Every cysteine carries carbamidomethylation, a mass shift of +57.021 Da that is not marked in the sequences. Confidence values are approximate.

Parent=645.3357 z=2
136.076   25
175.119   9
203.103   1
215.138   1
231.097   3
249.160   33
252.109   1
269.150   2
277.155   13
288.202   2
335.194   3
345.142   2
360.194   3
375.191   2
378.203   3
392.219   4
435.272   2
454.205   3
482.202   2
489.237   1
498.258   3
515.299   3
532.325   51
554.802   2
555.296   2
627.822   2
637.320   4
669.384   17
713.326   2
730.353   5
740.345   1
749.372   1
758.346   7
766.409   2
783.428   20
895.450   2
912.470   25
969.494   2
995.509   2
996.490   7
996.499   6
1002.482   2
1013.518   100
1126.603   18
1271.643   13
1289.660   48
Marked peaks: {"y1 +R": 175.119, "y2 +L": 288.202, "y3 +F": 435.272, "y4 +P": 532.325, "y5 +H": 669.384, "y5^2": 335.194, "y6 +N": 783.428, "y6^2": 392.219, "y7 +E": 912.470, "y8 +T": 1013.518, "y9 +L": 1126.603, "b2 +YL": 277.155, "b3 +T": 378.203, "b6 +ENH": 758.346, "y4-NH3": 515.299, "y7-NH3": 895.450, "y8-H2O": 995.509, "y8-NH3": 996.490, "y8-H2O^2": 498.258, "y9-H2O^2": 554.802, "y9-NH3^2": 555.296, "b3-H2O": 360.194, "b4-H2O": 489.237, "b6-H2O": 740.345, "a2": 249.160, "a6": 730.353, "precursor": 1289.660, "internal-TE-CO": 203.103, "internal-LT": 215.138, "internal-TE": 231.097, "internal-NH": 252.109, "internal-TEN": 345.142, "internal-TENH": 482.202, "Y immonium": 136.076}
Candidate: YLTENHPFLR (0.99)
Modified residues: none; Calculated monoisotopic mass: 1288.6564 Da; Intensity explained: 91%; Bonds covered: 9 of 9; From protein: procollagen-proline 4-dioxygenase (LOC113497383, A0A7E5VX81); Residues: 321-330; Observed mass: 1288.657 Da

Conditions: The study's record names Spodoptera frugiperda and Trichoplusia ni. Enzymatic digestion was performed using trypsin. These are deconvoluted peaks, so an ion of higher charge, the precursor included, can appear at its 1+ m/z.